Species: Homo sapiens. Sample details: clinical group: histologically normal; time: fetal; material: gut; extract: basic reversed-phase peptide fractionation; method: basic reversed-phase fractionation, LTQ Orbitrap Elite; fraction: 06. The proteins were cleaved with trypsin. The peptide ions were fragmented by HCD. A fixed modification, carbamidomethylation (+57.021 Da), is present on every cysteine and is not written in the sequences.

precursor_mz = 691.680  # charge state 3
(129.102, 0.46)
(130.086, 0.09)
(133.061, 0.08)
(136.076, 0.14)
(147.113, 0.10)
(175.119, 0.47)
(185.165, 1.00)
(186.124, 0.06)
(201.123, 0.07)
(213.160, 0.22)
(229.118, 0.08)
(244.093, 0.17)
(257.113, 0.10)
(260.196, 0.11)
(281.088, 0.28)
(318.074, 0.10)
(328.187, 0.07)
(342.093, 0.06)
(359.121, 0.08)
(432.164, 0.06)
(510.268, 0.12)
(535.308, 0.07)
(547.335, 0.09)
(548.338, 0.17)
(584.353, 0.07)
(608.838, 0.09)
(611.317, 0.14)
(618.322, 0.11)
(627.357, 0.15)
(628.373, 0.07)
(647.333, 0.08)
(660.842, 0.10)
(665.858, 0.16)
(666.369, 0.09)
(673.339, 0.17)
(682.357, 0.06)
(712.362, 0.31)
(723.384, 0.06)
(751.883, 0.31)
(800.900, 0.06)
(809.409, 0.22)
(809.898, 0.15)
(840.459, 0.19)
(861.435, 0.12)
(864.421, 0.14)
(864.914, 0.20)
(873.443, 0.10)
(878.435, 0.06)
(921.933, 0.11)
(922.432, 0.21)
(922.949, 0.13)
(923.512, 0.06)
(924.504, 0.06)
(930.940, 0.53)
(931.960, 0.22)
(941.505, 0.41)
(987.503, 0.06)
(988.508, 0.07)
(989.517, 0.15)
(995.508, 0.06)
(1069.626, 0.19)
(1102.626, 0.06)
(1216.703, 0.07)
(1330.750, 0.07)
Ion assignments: [(175.119, "y1 +R"), (510.268, "y4 +STF"), (611.317, "y5 +T"), (712.362, "y6 +T"), (840.459, "y7 +K"), (941.505, "y8 +T"), (535.308, "y9++ +K"), (608.838, "y10++ +F"), (665.858, "y11++ +N"), (751.883, "y13++ +GD"), (930.940, "y16++ +DQD"), (213.160, "b2 +VI"), (328.187, "b3 +D"), (864.421, "y15-H2O++"), (864.914, "y15-NH3++"), (921.933, "y16-H2O++"), (922.432, "y16-NH3++"), (185.165, "a2"), (201.123, "internal ID-CO"), (229.118, "internal ID"), (244.093, "internal DQ"), (359.121, "internal DQD")]
Peptide: VIDQDGDNFKTKTTSTFR (0.99)
Mods: none
Formula: C89H141N25O32
Intensity explained: 52%
Bond coverage: 12 of 17